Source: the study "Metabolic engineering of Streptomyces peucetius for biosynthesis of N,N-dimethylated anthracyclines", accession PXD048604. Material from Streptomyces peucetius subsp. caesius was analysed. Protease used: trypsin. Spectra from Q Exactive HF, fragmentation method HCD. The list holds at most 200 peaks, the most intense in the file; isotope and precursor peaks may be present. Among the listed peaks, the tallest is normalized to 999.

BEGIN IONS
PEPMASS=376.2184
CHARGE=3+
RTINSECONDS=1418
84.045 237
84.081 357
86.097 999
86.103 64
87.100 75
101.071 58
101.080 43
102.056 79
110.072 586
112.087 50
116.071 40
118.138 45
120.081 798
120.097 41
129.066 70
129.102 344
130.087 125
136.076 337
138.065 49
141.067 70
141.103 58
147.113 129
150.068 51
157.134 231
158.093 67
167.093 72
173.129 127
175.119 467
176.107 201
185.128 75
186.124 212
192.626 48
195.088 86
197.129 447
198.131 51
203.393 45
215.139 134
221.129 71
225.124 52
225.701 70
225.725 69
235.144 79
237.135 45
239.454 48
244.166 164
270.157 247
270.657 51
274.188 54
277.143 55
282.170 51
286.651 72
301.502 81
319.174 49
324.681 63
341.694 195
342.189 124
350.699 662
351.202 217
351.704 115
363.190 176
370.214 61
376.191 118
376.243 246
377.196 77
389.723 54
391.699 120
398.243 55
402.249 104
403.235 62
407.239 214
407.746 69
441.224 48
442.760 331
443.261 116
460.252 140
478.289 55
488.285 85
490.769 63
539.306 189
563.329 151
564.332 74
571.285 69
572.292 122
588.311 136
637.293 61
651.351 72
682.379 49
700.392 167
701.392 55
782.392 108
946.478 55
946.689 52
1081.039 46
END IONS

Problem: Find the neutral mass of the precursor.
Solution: Multiplying (m/z − 1.00728) by 3 gives a neutral mass of 1125.633 Da.

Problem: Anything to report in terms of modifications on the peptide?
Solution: Modifications to report: none.

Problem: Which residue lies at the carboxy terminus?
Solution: Lysine [K].

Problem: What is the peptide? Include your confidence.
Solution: ELALHRYPK (0.99)

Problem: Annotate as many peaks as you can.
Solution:
* 147.113 = y1 +K
* 244.166 = y2 +P
* 563.329 = y4 +RY
* 282.170 = y4(2+)
* 700.392 = y5 +H
* 350.699 = y5(2+)
* 407.239 = y6(2+) +L
* 442.760 = y7(2+) +A
* 490.769 = b8(2+)
* 129.102 = y1-H2O
* 130.087 = y1-NH3
* 342.189 = y5-NH3(2+)
* 225.124 = b2-H2O
* 102.056 = a1
* 215.139 = a2
* 370.214 = prec-H2O(3+)
* 478.289 = internal-ALHR
* 84.045 = E-H2O immonium
* 84.081 = K-NH3 immonium
* 86.097 = L/I immonium
* 110.072 = H immonium
* 112.087 = R-NH3 immonium
* 136.076 = Y immonium
* 87.100 = L/I immonium+i
* 351.202 = y5(2+)+i
* 351.704 = y5(2+)+2i
* 443.261 = y7(2+)+i
* 564.332 = y4+i
* 701.392 = y5+i

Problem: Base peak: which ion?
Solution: The peak at m/z 86.097 comes from L/I immonium, that is, the immonium ion of leucine or isoleucine.

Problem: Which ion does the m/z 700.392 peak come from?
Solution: m/z 700.392 is due to y5, that is, the last 5 residues (HRYPK), charge 1+.

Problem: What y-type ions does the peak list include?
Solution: y1, y2, y4, y5, y6 and y7.

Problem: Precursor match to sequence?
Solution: Calculation gives m/z 376.2171, hence an error of +3.4 ppm.